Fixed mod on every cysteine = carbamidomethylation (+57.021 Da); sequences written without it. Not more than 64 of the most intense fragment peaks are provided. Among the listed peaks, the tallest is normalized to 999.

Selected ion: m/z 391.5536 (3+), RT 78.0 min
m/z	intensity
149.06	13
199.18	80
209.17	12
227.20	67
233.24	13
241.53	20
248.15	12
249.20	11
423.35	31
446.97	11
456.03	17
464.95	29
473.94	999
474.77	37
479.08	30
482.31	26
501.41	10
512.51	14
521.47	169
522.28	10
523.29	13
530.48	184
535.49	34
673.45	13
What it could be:
- ILTSFELGHR [good]
Modified residues: none
Chemical formula: C53H85N15O15
Theoretical neutral mass: 1171.6350 Da
Explained intensity: 85%
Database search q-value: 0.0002
Protein: Putative haloacid dehalogenase-like hydrolase (Bd2289, Q6MKU2)
Location: 131-140
Organism: Bdellovibrio bacteriovorus
Residues the ladder does not order: S4-E6, L7-R10
Ions assigned: 199.18 a2+, 227.20 b2+, 423.35 y7++, 464.95 y8-H2O++, 473.94 y8++, 482.31 y4+, 521.47 y9-H2O++, 530.48 y9++

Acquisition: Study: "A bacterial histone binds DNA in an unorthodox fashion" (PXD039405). Sample details: organism: Bdellovibrio bacteriovorus; material: cells; extract: sucrose gradient top fraction (soluble cytosolic proteins); method: LTQ Orbitrap Velos, CID, 120 min stepped gradient. Digestion protease: trypsin. Tandem mass spectra were obtained by CID. Fragment m/z values are accurate only to about 0.5.